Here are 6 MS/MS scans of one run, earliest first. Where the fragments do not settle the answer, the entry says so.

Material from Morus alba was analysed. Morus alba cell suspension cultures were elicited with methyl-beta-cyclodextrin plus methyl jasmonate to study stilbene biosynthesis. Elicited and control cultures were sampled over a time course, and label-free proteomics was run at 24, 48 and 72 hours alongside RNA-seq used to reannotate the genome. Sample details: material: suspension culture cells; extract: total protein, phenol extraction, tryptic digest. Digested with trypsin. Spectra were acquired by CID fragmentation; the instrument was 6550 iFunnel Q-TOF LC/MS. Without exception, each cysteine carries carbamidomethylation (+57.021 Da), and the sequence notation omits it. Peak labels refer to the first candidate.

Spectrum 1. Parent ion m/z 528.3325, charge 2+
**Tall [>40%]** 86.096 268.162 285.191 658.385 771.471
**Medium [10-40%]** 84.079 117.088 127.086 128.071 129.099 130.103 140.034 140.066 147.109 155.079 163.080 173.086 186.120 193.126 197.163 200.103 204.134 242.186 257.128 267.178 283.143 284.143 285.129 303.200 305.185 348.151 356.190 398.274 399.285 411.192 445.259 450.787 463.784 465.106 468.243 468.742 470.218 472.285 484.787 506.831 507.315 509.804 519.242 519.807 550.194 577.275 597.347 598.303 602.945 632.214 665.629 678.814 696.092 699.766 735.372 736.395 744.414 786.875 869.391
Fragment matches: {"imm(K-17)": 84.08, "imm(L/I)": 86.10, "y2": 204.13, "b2-18": 267.18, "b2-17": 268.16, "b2": 285.19, "y3": 303.20, "int. AQGV": 356.19, "b3": 398.27, "y7": 658.39, "y8": 771.47}
Ranked matches:
1. LK[Carbamyl]IAQGVVGK, 0.35
Measured neutral mass: 1054.650 Da

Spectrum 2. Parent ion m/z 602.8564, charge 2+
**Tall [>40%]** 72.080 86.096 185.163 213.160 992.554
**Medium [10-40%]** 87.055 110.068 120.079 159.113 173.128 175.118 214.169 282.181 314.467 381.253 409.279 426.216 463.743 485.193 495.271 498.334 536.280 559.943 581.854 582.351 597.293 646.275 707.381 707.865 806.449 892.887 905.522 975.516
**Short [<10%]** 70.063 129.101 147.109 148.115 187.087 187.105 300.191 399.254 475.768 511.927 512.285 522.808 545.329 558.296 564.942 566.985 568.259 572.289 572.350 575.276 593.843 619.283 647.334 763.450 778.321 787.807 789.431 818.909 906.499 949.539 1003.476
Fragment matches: {"imm(V)": 72.08, "imm(L/I)": 86.10, "imm(N)": 87.06, "imm(F)": 120.08, "y1-18": 129.10, "a2": 185.16, "b2": 213.16, "b3-18": 282.18, "b3": 300.19, "b4-18": 381.25, "b4": 399.25, "b5": 498.33, "y4": 536.28, "precursor-18(2+)": 593.84, "y5": 707.38, "y6-17": 789.43, "y6": 806.45, "y7": 905.52, "y8-17": 975.52, "y8": 992.55}
Ranked matches:
1. VISVVK[Carbamyl]NFQK, 0.90
Precursor mass error: +0.6 ppm; Intensity explained: 56%; Measured neutral mass: 1203.698 Da

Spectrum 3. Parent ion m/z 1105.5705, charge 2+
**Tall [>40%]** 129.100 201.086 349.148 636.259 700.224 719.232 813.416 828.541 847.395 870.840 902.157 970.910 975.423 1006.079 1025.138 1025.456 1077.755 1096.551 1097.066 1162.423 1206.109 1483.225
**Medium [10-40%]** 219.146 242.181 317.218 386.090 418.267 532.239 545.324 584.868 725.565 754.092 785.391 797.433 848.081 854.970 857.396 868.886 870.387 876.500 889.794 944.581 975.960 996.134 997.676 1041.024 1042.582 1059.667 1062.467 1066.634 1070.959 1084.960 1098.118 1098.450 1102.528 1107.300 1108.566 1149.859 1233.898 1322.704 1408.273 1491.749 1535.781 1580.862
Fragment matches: {"y1-18": 129.10, "b2": 201.09, "y3": 317.22, "y4": 418.27, "b5": 532.24}
Ranked matches:
1. EAPSFVEQATEQQILVTGIK with a sodium ion in place of a proton (+21.982 Da) (unlocalised), 0.40
Measured neutral mass: 2209.126 Da

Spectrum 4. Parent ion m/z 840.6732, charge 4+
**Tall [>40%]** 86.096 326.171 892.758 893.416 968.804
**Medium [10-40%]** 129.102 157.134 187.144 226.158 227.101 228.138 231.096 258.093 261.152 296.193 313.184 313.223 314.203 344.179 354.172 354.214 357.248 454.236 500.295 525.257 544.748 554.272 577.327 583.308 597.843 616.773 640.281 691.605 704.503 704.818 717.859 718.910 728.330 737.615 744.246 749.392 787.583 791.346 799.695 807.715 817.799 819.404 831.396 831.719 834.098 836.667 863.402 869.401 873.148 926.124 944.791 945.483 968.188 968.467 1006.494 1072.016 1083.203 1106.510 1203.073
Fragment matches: nothing assigned
Ranked matches: unknown
Measured neutral mass: 3358.664 Da

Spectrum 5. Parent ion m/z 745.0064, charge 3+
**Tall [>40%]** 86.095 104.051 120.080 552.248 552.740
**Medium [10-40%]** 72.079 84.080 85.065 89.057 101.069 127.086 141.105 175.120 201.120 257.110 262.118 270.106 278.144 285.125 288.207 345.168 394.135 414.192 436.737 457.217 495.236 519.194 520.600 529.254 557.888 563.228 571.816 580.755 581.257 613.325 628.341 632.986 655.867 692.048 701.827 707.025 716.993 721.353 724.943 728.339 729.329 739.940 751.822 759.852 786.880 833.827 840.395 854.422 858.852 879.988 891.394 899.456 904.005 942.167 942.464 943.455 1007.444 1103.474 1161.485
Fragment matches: {"imm(L/I)": 86.10, "imm(M)": 104.05, "imm(F)": 120.08, "y1": 175.12, "a2": 201.12, "b4": 529.25, "y8(2+)": 552.25, "y9(2+)": 580.76, "y9(2+) 13C": 581.26, "y5": 728.34, "y13(2+)": 759.85, "y6": 891.39, "b8": 942.46, "y8": 1103.47}
Ranked matches:
1. DLEK[Carbamyl]WGGLMGPDYNYFER, 0.35
Measured neutral mass: 2231.997 Da

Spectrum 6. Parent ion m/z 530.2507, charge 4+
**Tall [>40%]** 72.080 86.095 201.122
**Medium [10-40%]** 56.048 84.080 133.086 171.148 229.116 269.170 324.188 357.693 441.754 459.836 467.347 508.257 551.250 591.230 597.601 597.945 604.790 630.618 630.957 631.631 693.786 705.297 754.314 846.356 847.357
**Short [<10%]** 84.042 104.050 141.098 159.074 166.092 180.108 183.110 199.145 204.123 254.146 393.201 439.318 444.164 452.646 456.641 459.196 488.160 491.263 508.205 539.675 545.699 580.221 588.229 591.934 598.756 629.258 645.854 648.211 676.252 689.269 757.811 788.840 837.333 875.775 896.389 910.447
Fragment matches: nothing assigned
Ranked matches: not identified
Measured neutral mass: 2116.974 Da